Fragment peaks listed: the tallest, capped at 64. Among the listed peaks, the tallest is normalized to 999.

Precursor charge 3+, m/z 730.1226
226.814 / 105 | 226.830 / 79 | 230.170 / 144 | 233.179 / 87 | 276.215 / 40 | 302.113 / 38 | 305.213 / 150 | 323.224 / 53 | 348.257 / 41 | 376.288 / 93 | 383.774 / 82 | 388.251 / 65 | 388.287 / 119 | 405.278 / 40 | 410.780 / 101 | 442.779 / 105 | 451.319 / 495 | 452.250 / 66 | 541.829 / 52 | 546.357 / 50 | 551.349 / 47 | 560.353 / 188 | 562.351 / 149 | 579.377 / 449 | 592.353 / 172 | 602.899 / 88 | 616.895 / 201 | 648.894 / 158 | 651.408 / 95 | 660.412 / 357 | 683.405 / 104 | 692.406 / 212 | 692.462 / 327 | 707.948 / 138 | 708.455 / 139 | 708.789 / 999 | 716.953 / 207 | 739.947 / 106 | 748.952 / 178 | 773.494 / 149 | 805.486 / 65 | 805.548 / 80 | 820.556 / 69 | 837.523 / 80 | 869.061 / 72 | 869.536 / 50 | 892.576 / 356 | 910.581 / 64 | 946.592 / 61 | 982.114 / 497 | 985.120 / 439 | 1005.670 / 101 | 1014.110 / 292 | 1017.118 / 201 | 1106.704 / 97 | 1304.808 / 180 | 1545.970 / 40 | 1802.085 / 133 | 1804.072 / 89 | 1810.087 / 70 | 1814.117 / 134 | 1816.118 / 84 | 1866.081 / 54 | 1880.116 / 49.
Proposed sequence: [TMTpro]-M[Oxidation]K[TMTpro]PTTISLLQK[TMTpro]
Reliability: very strong
Modifications: a TMTpro tag on the N-terminus, oxidation on M1, a TMTpro tag on K2 and a TMTpro tag on K11
Molecular formula: C80[13C]21H177N17[15N]6O26S
Mass error: -1.0 ppm
Explained intensity: 48%
Cleavages seen: 9 of 10
Observed mass: 2187.346 Da
Explained peaks:
305.213 → whole tag
442.779 → b(2)++
451.319 → y(1)
452.250 → b(1)
541.829 → b(4)++
562.351 → y(2)-NH3
579.377 → y(2)
592.353 → b(5)++
648.894 → b(6)++
683.405 → b(7)-H2O++
692.406 → b(7)++
692.462 → y(3)
708.789 → precursor-CH4SO+++
739.947 → b(8)-H2O++
748.952 → b(8)++
805.548 → y(4)
820.556 → b(2)-CH4SO
869.061 → y(10)++
892.576 → y(5)
1005.670 → y(6)
1106.704 → y(7)
1304.808 → y(9)

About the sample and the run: Proteins were subjected to digestion with trypsin. What were the spectra measured on? Orbitrap Fusion Lumos.